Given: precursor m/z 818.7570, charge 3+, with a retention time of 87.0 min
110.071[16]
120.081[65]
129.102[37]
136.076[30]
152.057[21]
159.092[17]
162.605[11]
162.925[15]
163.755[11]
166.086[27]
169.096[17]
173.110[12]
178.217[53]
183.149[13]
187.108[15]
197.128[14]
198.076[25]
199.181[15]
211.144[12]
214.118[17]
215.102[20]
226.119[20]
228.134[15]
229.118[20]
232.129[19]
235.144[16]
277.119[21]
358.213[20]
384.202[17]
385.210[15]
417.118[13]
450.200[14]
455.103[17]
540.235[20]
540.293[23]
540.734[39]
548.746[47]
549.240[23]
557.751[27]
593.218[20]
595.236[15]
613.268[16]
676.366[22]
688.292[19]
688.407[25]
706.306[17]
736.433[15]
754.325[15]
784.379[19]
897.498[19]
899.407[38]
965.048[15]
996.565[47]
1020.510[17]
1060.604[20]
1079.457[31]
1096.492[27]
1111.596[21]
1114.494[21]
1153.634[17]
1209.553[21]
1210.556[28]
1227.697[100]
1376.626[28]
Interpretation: QNHGYALDNTLPAGWKPLFVNV
Match confidence: good
Modifications: none
Formula: C114H168N30O31
Calculated monoisotopic mass: 2453.2492 Da
Error: -0.0 ppm
Cleavages seen: 6 of 21
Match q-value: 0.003
Protein: Carbamoyl-phosphate synthase [ammonia], mitochondrial (CPS1, P31327)
Location: 335-356
Protein's organism: Homo sapiens
Fragment ions: [(232.129, "y2+"), (688.407, "y6+"), (1227.697, "y11+"), (784.379, "b7+"), (899.407, "b8+"), (450.200, "b8++"), (1114.494, "b10+"), (557.751, "b10++"), (214.118, "y2-H2O+"), (215.102, "y2-NH3+"), (1096.492, "b10-H2O+"), (548.746, "b10-H2O++"), (549.240, "b10-NH3++"), (1209.553, "b11-H2O+"), (1210.556, "b11-NH3+"), (226.119, "int PAG"), (358.213, "int PLF"), (540.293, "int PAGWK"), (110.071, "immonium H"), (120.081, "immonium F"), (136.076, "immonium Y"), (159.092, "immonium W")]

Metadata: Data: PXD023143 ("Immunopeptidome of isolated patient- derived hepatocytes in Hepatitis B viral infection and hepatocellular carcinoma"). Sample source (organism): Homo sapiens. The sample: extract: HLA-I bound peptides (immunoprecipitation). Sample preparation did not include digestion with a protease. Spectra were recorded on Orbitrap Fusion Lumos using HCD fragmentation.